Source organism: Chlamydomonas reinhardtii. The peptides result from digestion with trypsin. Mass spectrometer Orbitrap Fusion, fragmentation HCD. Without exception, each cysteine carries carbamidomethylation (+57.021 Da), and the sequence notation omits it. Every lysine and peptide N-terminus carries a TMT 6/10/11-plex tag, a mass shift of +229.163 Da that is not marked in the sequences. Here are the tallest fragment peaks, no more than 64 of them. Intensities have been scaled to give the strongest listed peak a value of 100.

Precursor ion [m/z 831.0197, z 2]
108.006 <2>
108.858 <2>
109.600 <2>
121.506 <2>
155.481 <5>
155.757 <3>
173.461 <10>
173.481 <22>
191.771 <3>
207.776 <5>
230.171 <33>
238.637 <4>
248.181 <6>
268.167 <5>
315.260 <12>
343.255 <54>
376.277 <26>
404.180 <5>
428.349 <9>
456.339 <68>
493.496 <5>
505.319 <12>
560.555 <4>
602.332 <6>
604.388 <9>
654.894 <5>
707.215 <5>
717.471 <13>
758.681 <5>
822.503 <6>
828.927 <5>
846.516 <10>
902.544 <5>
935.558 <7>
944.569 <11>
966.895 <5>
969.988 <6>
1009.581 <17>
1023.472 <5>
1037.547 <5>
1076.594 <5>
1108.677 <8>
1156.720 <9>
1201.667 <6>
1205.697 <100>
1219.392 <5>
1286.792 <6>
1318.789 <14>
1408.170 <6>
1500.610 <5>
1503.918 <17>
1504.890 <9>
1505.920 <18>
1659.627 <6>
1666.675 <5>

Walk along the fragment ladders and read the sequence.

The precursor is at m/z 831.0197, its charge is 2+, and its neutral mass is 1660.025 Da.

Here is the y series, read from the C-terminus and starting from water plus a proton (19.018):
y1 376.277: +357.259 = K(+229.16)
y2 505.319: +129.042 = E
y3 604.388: +99.069 = V
y4 717.471: +113.083 = L/I
y5 846.516: +129.045 = E
y6 1009.581: +163.065 = Y
y8 1205.697: +196.116 = a gap that fits P + V (order open)
y9 1318.789: +113.092 = L/I
Remaining mass between the last y ion and MH+: 342.24 = L/I with the terminal +229.16

Beginning at a proton (1.007), read the b ions from the N-terminus:
b1 343.255: +342.248 = L/I with the terminal +229.16
b2 456.339: +113.084 = L/I
b(n) 944.569: +488.230 = unidentified residues
b(n) 1156.720: +212.151 = a gap that fits L/I + V (order open)
(MH+ - H2O) less the final b ion: 486.30 = a gap that fits E + K(+229.16) (order open)

What the steps support is LL[196.116]YELVEK; they leave the rest open. I and L are not distinguished.

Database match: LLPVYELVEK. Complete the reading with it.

PV accounts for the 196.116 gap (calc. 196.121).
Total: 1660.022 Da calculated, 1660.025 Da from the precursor.

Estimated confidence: 99%
Peak labels: 230.171 cleaved tag, 315.260 a1, 343.255 b1, 376.277 y1, 428.349 a2, 456.339 b2, 505.319 y2, 604.388 y3, 717.471 y4, 822.503 prec-NH3++, 846.516 y5, 944.569 b6, 1009.581 y6, 1156.720 b8, 1205.697 y8, 1318.789 y9